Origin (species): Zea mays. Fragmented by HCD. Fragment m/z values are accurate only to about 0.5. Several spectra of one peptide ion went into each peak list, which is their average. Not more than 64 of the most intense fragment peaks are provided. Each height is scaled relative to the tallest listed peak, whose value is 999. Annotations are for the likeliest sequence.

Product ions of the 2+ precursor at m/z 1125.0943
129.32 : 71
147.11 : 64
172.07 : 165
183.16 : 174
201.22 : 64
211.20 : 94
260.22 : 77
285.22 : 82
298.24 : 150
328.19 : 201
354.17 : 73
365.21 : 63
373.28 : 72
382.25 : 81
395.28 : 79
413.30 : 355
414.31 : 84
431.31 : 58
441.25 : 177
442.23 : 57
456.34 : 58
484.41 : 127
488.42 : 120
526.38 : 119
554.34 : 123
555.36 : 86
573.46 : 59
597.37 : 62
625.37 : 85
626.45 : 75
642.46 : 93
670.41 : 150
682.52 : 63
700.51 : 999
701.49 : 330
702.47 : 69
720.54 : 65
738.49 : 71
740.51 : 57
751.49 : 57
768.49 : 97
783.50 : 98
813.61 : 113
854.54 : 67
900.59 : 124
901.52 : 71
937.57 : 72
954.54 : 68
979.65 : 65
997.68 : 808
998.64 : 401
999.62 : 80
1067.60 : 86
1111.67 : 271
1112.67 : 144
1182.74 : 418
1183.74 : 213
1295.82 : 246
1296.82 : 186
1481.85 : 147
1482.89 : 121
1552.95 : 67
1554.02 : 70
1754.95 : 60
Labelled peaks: 129.32 y1-18, 147.11 y1, 172.07 b2, 260.22 y2, 285.22 b3, 354.17 a4, 365.21 b4-17, 373.28 y3, 382.25 b4, 488.42 y4, 554.34 a6, 682.52 y6-18, 700.51 y6, 701.49 y6 13C, 740.51 a8, 751.49 b8-17, 768.49 b8, 813.61 y7, 900.59 y8, 901.52 y8 13C, 937.57 b9-17, 954.54 b9, 979.65 y9-18, 997.68 y9, 998.64 y9 13C, 1067.60 b10, 1111.67 y10, 1112.67 y10 13C, 1182.74 y11, 1183.74 y11 13C, 1295.82 y12, 1296.82 y12 13C, 1481.85 y13, 1482.89 y13 13C, 1552.95 y14, 1554.02 y14 13C, 1754.95 y16
Leading candidate: GNLPISDAWLANPSLPDDILK (confidence 0.99)
Mods: none
Elemental formula: C102H161N25O32
Matched intensity: 69%
Bond coverage: 17 of 20
Order taken from the database: G1-N2, S6-D7, P16-D17